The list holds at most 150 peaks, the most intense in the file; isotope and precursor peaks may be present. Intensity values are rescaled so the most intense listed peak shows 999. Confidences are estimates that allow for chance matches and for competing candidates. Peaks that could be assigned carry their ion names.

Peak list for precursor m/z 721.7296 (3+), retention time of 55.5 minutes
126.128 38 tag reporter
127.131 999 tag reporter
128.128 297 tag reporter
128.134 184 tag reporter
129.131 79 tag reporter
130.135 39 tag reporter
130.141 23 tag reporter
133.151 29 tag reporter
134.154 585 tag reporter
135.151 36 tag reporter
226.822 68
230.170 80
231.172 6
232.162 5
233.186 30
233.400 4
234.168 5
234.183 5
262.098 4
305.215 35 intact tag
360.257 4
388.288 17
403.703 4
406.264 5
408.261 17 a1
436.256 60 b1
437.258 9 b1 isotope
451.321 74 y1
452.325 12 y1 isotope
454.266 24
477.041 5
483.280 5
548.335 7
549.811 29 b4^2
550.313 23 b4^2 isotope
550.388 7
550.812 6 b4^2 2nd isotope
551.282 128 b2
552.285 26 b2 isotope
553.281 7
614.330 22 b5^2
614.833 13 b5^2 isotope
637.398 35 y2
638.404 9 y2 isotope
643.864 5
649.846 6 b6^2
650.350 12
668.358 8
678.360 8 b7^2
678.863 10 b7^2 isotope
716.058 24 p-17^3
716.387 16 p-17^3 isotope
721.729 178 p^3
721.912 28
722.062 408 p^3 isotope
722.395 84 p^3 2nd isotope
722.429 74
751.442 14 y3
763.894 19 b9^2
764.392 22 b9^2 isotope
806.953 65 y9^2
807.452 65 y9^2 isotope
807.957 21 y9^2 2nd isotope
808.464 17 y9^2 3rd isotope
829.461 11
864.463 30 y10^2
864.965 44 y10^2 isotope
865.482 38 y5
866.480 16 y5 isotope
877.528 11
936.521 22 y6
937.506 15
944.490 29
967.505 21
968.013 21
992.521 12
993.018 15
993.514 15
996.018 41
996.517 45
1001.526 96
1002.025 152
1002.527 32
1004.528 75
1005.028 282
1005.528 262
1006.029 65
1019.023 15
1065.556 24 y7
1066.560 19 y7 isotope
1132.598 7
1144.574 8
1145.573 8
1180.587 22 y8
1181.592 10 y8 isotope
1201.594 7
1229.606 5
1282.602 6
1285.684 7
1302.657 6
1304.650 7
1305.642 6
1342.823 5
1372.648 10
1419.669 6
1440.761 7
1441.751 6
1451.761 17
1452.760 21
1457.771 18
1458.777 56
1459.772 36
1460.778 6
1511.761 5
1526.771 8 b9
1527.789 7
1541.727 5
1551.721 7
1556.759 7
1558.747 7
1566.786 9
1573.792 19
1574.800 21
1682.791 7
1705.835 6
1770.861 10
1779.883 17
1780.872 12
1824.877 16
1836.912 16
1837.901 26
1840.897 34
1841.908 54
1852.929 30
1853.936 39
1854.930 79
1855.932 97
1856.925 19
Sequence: (+304.21)-MN(+0.98)K(+304.21)DEAGGNWK(+304.21)
Confidence in the match: 99%
Other possibilities: nothing close
Monoisotopic mass: 2162.1612 Da
Error: +2.7 ppm
Share of listed intensity explained: 62%
Backbone bonds with an ion: 10 of 10
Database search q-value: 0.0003

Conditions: Proteolytic enzyme: trypsin. Note that the instrument was Orbitrap Fusion Lumos.